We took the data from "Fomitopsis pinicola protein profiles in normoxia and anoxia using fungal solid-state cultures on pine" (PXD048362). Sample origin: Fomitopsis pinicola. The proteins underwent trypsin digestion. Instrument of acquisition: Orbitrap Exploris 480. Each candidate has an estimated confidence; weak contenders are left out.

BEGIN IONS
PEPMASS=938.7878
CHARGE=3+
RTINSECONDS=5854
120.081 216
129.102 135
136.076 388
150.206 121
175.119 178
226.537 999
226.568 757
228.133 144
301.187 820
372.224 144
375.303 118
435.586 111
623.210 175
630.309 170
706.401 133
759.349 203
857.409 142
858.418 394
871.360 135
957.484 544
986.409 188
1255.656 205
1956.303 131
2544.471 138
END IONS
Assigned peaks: y3+ at 301.187 | y9+ at 957.484 | y8+ at 858.418 | immonium Y at 136.076 | y12+ at 1255.656 | y7+ at 759.349 | b6-H2O+ at 623.210 | y6+ at 630.309 | internal NL at 228.133 | y4+ at 372.224 | y1-H2O+ at 129.102
Possible peptides:
  GGDYM[Oxidation]TTYVGGGIGTLANLVVEEEAPGK: 90%
Chemical formula: C122H192N30O44S
Calculated mass: 2813.3429 Da
Intensity explained: 50%
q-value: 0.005
Protein: Fumarylacetoacetase-like C-terminal domain-containing protein (FOMPIDRAFT_1024504, S8E5Y2)
Protein positions: 275-302
Stretches of unproven order: G1-L16, A17-L19, P26-K28